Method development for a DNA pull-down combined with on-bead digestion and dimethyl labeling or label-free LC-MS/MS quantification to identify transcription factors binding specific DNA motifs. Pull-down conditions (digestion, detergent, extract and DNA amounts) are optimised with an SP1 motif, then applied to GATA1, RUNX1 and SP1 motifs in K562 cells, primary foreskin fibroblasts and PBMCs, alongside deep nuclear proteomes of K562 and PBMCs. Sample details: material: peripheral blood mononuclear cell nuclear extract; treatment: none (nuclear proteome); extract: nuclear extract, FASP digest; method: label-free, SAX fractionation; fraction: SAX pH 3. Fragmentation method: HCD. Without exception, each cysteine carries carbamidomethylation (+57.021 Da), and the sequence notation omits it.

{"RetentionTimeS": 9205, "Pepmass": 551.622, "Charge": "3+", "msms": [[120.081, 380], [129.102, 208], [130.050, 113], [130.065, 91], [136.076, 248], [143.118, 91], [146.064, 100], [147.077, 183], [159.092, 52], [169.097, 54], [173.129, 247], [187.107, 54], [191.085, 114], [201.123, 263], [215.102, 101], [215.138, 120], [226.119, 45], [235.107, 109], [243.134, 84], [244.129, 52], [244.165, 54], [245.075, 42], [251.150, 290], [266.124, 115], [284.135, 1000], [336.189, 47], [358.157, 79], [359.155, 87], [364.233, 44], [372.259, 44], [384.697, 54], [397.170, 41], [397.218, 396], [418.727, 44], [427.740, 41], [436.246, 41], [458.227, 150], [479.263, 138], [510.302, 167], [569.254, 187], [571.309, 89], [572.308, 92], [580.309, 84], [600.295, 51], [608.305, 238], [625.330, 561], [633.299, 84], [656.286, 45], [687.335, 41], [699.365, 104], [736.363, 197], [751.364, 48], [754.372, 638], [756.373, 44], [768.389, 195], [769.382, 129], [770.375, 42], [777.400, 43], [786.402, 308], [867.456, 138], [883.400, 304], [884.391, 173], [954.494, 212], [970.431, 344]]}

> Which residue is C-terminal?
That is glutamine (Q).

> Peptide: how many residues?
Residue count: 14.

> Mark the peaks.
{"y1": 147.077, "y2": 284.135, "y3": 397.218, "y4": 510.302, "y5": 625.330, "y6": 754.372, "y7": 867.456, "y8": 954.494, "y13^2": 777.400, "b2": 215.102, "b4": 458.227, "b5": 571.309, "b6": 699.365, "b7": 786.402, "y1-17": 130.050, "y2-18": 266.124, "y5-17": 608.305, "y6-18": 736.363, "b7-18": 768.389, "b7-17": 769.382, "b7-18^2": 384.697, "a2": 187.107, "int. SL-28": 173.129, "int. SL": 201.123, "int. LE-28": 215.138, "int. LE": 243.134, "int. DK": 244.129, "int. ED": 245.075, "int. LH": 251.150, "int. DKD": 359.155, "int. ILH": 364.233, "int. DILH": 479.263}

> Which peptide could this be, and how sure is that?
1) VDKDLQSLEDILHQ (firm, 99%)